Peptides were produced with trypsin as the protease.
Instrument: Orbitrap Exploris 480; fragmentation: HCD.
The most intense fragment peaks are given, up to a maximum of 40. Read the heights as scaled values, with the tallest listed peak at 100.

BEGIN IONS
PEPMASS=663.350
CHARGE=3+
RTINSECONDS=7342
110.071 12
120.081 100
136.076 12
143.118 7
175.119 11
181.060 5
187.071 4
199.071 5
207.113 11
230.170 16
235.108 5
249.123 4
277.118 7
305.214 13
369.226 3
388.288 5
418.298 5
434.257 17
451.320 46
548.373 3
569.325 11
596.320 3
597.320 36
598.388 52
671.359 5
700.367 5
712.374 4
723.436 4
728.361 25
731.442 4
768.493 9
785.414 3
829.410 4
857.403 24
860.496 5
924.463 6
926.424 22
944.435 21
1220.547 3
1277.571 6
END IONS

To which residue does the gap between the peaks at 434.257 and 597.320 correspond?
Gap 163.063: tyrosine (Y), residue mass 163.063.

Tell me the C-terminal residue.
Lysine (K)

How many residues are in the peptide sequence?
11 residues long.

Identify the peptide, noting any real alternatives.
  [+304.2071]-EYMESFEGIFK[+304.2071], very high

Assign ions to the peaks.
120.081: imm F, 136.076: imm Y, 187.071: internal-EG, 207.113: internal-SF-CO, 235.108: internal-SF, 249.123: internal-FE-CO, 277.118: internal-FE, 305.214: cleaved tag, 434.257: b1, 451.320: y1, 569.325: a2, 597.320: b2, 598.388: y2, 700.367: a3, 728.361: b3, 768.493: y4, 829.410: a4, 857.403: b4, 926.424: b5-H2O, 944.435: b5, 1220.547: b7, 1277.571: b8

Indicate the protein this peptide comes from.
Pre-mRNA-splicing factor CWC22 homolog (CWC22, Q9HCG8), residues 520 to 530.